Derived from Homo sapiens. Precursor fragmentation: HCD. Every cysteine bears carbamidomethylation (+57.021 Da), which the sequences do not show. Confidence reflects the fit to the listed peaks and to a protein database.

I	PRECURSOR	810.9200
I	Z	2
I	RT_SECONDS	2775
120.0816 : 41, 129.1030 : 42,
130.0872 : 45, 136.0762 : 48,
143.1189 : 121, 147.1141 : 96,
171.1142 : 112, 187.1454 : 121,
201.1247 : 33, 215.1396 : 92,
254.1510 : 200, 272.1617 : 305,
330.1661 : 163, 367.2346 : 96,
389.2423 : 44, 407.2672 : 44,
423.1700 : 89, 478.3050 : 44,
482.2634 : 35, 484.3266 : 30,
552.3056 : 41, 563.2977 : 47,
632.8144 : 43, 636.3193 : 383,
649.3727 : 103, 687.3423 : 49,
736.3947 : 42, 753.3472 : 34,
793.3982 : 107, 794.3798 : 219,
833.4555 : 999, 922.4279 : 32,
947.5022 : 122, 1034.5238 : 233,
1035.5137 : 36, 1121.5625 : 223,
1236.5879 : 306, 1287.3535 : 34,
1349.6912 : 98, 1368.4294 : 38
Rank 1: GITLN(deam)SSNPSGNAFLK
Confidence in the match: very strong
Mods: deamidation on N5 | Formula: C70H113N19O25 | Calculated mass: 1619.8155 Da | Mass error: +6.1 ppm | Matched intensity: 74% | Species: Homo sapiens | Observed mass: 1619.825 Da | Order taken from the database: G1-I2, G11-N12, F14-L15
Fragment assignments: {"immonium F": 120.0816, "y1-H2O": 129.1030, "y1-NH3": 130.0872, "a2": 143.1189, "y1": 147.1141, "b2": 171.1142, "internal IT-CO": 187.1454, "internal IT": 215.1396, "b3-H2O": 254.1510, "b3": 272.1617, "internal TLN(deam)": 330.1661, "b4-H2O": 367.2346, "y3": 407.2672, "y4": 478.3050, "b5-H2O": 482.2634, "y6": 649.3727, "y7": 736.3947, "y8": 833.4555, "y9": 947.5022, "y10": 1034.5238, "y11": 1121.5625, "y12": 1236.5879, "y13": 1349.6912}